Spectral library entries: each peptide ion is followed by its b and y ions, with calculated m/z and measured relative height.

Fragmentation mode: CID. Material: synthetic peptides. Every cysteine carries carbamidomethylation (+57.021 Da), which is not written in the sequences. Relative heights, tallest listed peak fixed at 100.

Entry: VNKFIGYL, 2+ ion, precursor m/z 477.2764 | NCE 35
214.1186 | 27% b2
245.1446 | 3% b4²⁺
295.1652 | 18% y2
330.1974 | 1% b6²⁺
342.2136 | 13% b3
352.1867 | 47% y3
370.7207 | 2% y6²⁺
411.7291 | 68% b7²⁺
427.7422 | 8% y7²⁺
465.2708 | 21% y4
489.2820 | 11% b4
602.3661 | 91% b5
612.3392 | 15% y5
659.3875 | 20% b6
740.4341 | 100% y6
822.4509 | 76% b7
854.4771 | 37% y7

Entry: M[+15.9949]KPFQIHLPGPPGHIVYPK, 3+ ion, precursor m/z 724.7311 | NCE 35
244.1656 | 5% y2
260.6331 | 1% b4²⁺
276.1376 | 5% b2
373.1904 | 5% b3
407.2289 | 5% y3
449.7338 | 25% b7²⁺
504.2873 | 12% y9²⁺
506.2973 | 23% y4
520.2588 | 5% b4
532.7980 | 6% y10²⁺
554.8022 | 7% b9²⁺
581.3244 | 53% y11²⁺
583.3130 | 11% b10²⁺
619.3813 | 9% y5
631.8394 | 11% b11²⁺
637.8664 | 16% y12²⁺
648.3174 | 12% b5
680.3657 | 26% b12²⁺
706.3959 | 100% y13²⁺
708.8765 | 38% b13²⁺
756.4403 | 9% y6
761.4014 | 7% b6
762.9379 | 7% y14²⁺
777.4059 | 9% b14²⁺
813.4617 | 9% y7
826.9672 | 5% y15²⁺
833.9479 | 10% b15²⁺
883.4822 | 17% b16²⁺
898.4604 | 17% b7
900.5014 | 9% y16²⁺
910.5145 | 14% y8
949.0278 | 51% y17²⁺
965.0138 | 19% b17²⁺
1007.5673 | 9% y9
1011.5444 | 23% b8
1013.0753 | 23% y18²⁺
1013.5402 | 12% b18²⁺
1064.5887 | 5% y10
1108.5972 | 2% b9
1161.6415 | 44% y11
1165.6187 | 2% b10
1274.7256 | 2% y12

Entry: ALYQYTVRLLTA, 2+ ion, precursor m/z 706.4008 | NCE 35
304.1867 | 3% y3
348.1918 | 1% b3
387.2476 | 7% y7²⁺
417.2708 | 4% y4
468.7793 | 1% y8²⁺
476.2504 | 6% b4
498.2691 | 35% b8²⁺
532.8086 | 6% y9²⁺
554.8111 | 81% b9²⁺
573.3719 | 28% y5
611.3531 | 66% b10²⁺
614.3402 | 13% y10²⁺
639.3137 | 35% b5
661.8770 | 100% b11²⁺
670.8823 | 13% y11²⁺
672.4403 | 7% y6
740.3614 | 4% b6
773.4880 | 10% y7
839.4298 | 7% b7
936.5513 | 13% y8
995.5309 | 21% b8
1064.6099 | 7% y9
1108.6150 | 35% b9
1221.6990 | 54% b10
1227.6732 | 3% y10

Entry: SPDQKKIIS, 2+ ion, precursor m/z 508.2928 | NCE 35
185.0921 | 3% b2
219.1339 | 4% y2
300.1190 | 8% b3
342.6874 | 1% b6²⁺
358.7369 | 4% y6²⁺
399.2294 | 13% b7²⁺
416.2504 | 26% y7²⁺
428.1776 | 4% b4
455.7715 | 100% b8²⁺
460.3130 | 1% y4
464.7767 | 10% y8²⁺
556.2725 | 3% b5
588.4079 | 2% y5
684.3675 | 5% b6
716.4665 | 6% y6
797.4516 | 11% b7
831.4935 | 2% y7

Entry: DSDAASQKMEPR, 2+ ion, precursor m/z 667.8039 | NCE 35
203.0663 | 2% b2
272.1717 | 100% y2
318.0932 | 9% b3
389.1303 | 10% b4
401.2143 | 14% y3
402.1801 | 3% b8²⁺
438.2238 | 8% y7²⁺
460.1674 | 13% b5
473.7424 | 11% y8²⁺
509.2609 | 70% y9²⁺
532.2548 | 36% y4
547.1995 | 5% b6
566.7744 | 19% y10²⁺
580.7480 | 2% b11²⁺
610.2904 | 80% y11²⁺
660.3497 | 25% y5
675.2580 | 8% b7
788.4083 | 19% y6
803.3530 | 4% b8
875.4404 | 65% y7
934.3935 | 17% b9
946.4775 | 28% y8
1017.5146 | 5% y9
1063.4360 | 97% b10
1132.5415 | 3% y10